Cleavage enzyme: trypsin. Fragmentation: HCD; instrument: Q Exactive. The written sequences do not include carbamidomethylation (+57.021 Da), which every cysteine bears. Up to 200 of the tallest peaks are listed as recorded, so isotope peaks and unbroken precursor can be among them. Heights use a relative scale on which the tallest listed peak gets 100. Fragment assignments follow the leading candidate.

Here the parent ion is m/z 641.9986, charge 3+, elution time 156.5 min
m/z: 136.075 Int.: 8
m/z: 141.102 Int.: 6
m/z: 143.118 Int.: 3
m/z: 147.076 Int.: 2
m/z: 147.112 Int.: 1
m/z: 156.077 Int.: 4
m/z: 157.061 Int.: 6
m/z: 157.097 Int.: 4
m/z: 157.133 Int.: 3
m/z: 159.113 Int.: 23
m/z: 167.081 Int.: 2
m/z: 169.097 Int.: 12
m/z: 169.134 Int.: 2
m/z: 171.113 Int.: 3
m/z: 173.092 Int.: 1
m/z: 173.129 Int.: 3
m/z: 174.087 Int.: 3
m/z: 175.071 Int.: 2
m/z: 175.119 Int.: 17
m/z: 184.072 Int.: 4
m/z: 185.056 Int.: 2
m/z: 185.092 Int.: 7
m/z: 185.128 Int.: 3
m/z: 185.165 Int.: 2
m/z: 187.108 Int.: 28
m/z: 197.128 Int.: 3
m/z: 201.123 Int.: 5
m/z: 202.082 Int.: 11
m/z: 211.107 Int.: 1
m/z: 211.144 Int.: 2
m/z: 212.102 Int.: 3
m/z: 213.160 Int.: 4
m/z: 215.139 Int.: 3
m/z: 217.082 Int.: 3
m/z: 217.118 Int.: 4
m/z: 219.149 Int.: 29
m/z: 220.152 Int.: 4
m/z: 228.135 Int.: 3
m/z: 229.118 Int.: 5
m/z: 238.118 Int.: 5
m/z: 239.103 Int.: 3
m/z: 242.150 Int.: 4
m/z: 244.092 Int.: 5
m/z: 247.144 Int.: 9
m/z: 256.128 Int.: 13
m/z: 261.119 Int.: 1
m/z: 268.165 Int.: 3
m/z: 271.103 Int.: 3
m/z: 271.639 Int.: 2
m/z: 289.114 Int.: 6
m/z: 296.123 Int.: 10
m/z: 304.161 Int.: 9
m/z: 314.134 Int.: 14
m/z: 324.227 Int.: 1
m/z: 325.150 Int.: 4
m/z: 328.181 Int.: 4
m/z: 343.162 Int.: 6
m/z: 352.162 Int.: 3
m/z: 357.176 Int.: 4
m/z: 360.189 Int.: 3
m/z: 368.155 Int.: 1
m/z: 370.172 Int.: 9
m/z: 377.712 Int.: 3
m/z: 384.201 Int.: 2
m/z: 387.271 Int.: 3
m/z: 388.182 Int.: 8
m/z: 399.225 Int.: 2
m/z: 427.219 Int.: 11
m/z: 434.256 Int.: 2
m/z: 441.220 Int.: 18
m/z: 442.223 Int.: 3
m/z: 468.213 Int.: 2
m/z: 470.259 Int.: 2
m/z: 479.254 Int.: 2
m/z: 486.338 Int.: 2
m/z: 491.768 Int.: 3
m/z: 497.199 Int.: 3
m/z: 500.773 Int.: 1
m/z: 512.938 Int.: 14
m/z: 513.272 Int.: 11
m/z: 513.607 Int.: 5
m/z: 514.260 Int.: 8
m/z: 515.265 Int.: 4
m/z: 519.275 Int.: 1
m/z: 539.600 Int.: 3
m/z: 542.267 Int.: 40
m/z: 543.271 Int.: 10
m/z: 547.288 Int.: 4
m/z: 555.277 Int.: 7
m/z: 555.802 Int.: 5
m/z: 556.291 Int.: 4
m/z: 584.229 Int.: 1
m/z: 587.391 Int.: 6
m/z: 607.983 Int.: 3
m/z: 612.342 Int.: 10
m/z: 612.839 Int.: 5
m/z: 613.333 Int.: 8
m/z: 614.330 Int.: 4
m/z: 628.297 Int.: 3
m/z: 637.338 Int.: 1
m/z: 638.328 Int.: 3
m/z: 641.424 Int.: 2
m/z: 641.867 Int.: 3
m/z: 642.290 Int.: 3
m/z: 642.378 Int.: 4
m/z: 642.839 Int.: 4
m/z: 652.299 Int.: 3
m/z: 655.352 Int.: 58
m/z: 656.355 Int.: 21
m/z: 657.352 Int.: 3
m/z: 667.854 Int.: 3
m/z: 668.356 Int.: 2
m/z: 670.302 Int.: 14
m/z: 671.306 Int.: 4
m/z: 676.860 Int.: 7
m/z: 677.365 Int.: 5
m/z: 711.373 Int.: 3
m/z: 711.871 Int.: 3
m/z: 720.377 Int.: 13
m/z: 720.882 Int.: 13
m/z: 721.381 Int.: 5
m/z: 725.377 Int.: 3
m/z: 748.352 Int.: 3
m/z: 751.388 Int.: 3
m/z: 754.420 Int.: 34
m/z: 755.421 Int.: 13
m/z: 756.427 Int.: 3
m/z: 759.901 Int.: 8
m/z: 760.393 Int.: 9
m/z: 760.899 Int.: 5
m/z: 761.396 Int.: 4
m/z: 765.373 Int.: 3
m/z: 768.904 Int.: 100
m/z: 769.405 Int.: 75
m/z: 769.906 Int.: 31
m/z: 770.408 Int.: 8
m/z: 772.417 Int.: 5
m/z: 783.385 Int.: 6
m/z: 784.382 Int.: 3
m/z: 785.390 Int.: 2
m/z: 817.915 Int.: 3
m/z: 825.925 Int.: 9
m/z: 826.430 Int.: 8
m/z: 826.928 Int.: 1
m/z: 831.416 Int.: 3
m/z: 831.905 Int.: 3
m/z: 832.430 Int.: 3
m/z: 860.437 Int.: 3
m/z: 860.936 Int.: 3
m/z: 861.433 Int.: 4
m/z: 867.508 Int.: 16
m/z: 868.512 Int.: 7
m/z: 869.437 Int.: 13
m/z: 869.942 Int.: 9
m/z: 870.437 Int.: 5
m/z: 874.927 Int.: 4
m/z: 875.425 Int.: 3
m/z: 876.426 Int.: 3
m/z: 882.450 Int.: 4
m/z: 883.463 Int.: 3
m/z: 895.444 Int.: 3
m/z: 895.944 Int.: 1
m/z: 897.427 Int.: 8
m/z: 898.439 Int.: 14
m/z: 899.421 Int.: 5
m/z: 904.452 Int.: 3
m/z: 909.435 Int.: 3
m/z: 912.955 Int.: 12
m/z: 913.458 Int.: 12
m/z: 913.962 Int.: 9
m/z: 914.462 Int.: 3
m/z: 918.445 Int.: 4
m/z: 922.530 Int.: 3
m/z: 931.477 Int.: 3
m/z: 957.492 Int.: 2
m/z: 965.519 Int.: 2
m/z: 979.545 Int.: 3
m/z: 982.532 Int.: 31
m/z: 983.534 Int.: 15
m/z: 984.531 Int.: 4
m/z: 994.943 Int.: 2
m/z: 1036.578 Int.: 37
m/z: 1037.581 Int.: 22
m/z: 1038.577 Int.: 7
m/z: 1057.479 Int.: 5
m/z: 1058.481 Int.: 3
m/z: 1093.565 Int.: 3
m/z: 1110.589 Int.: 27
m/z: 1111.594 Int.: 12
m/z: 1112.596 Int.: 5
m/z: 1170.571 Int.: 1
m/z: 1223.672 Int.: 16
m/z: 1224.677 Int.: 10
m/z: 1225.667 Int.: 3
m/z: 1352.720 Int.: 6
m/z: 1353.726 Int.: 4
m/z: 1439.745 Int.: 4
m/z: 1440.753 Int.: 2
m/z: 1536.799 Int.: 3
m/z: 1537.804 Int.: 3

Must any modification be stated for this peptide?
No, none.

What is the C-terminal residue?
That is arginine (R).

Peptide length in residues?
The peptide is 17 residues long.

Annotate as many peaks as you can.
ion	m/z
y1	175.12
y2	304.16
y3	441.22
y4	542.27
y4^2	271.64
y5	655.35
y5^2	328.18
y6	754.42
y6^2	377.71
y7	867.51
y7^2	434.26
y8	982.53
y8^2	491.77
y9	1110.59
y9^2	555.80
y10	1223.67
y10^2	612.34
y11	1352.72
y11^2	676.86
y12	1439.75
y12^2	720.38
y13	1536.80
y13^2	768.90
y14^2	825.93
y15^2	869.44
y16^2	912.96
b2	187.11
b4	388.18
b10	1057.48
b11	1170.57
y5-18	637.34
y5-17	638.33
y9-17	1093.57
y9-17^2	547.29
y11-18^2	667.85
y12-18^2	711.37
y13-18^2	759.90
y13-17^2	760.39
y15-18^2	860.44
y16-17^2	904.45
b2-18	169.10
b3-18	256.13
b4-18	370.17
b5-17	468.21
a2	159.11
a4	360.19
int SS-28	147.08
int SS-18	157.06
int PS-28	157.10
int PS-18	167.08
int SN-28	174.09
int SS	175.07
int SN-18	184.07
int PS	185.09
int LV-28	185.17
int LT-18	197.13
int DL-28	201.12
int SN	202.08
int NP	212.10
int LV	213.16
int LT	215.14
int SE	217.08
int DL	229.12
int LQ	242.15
int QD	244.09
int SSN-18	271.10
int SSN	289.11
int PSE-18	296.12
int PSE	314.13
int LQD	357.18
int THE	368.16
int PSEL	427.22
int LQDL	470.26
int PSELQ	555.28
int PSELQD	670.30
y3 13C	442.22
y4 13C	543.27
y10^2 13C	612.84
y5 13C	656.36
y5 13C2	657.35
y11-18^2 13C	668.36
int PSELQD 13C	671.31
y11^2 13C	677.37
y12-18^2 13C	711.87
y12^2 13C	720.88
y12^2 13C2	721.38
y6 13C	755.42
y6 13C2	756.43
y13-17^2 13C	760.90
y13-17^2 13C2	761.40
y13^2 13C	769.41
y13^2 13C2	769.91
y13^2 13C3	770.41
y14^2 13C	826.43
y14^2 13C2	826.93
y15-18^2 13C	860.94
y15-18^2 13C2	861.43
y7 13C	868.51
y15^2 13C	869.94
y15^2 13C2	870.44
y16^2 13C	913.46
y16^2 13C2	913.96
y16^2 13C3	914.46
y8 13C	983.53
y8 13C2	984.53
b10 13C	1058.48
y9 13C	1111.59
y9 13C2	1112.60
y10 13C	1224.68
y11 13C	1353.73
y12 13C	1440.75
y13 13C	1537.80

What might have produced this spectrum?
VSSNPSELQDLVLTHER (99%)